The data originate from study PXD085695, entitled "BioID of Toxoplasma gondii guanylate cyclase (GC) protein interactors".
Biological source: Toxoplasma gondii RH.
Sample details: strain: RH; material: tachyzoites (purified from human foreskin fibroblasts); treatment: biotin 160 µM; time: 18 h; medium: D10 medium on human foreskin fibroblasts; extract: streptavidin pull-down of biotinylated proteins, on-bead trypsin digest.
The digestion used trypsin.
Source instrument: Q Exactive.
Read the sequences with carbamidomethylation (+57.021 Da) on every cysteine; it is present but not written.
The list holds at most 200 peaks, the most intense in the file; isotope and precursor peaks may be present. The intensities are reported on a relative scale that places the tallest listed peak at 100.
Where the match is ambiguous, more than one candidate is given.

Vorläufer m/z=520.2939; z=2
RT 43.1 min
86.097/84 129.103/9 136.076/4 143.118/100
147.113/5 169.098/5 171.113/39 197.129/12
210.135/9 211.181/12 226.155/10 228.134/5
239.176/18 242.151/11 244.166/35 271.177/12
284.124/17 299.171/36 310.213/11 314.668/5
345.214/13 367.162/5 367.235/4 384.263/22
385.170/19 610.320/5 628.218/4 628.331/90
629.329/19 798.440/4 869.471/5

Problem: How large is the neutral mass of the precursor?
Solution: 1038.573 Da. Working: subtract the proton mass 1.00728 from the m/z, then multiply by 2.

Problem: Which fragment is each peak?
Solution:
m/z 147.11: y1 +K
m/z 244.17: y2 +P
m/z 345.21: y3 +T
m/z 628.33: y6 +PAD
m/z 314.67: y6 2+
m/z 798.44: y8 +GI
m/z 869.47: y9 +A
m/z 171.11: b2 +GL
m/z 242.15: b3 +A
m/z 299.17: b4 +G
m/z 129.10: y1-H2O
m/z 226.16: y2-H2O
m/z 610.32: y6-H2O
m/z 143.12: a2
m/z 271.18: a4
m/z 169.10: internal PA
m/z 284.12: internal PAD
m/z 385.17: internal PADT
m/z 86.10: immonium L/I
m/z 629.33: y6 iso1

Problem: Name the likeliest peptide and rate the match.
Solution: {"GLAGIPADTPK": 0.99}

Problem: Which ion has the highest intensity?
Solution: At m/z 143.118: a2, corresponding to the first 2 residues (GL), charge 1+, minus CO.

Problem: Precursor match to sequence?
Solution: Calculated m/z: 520.2928; error: +2.2 ppm.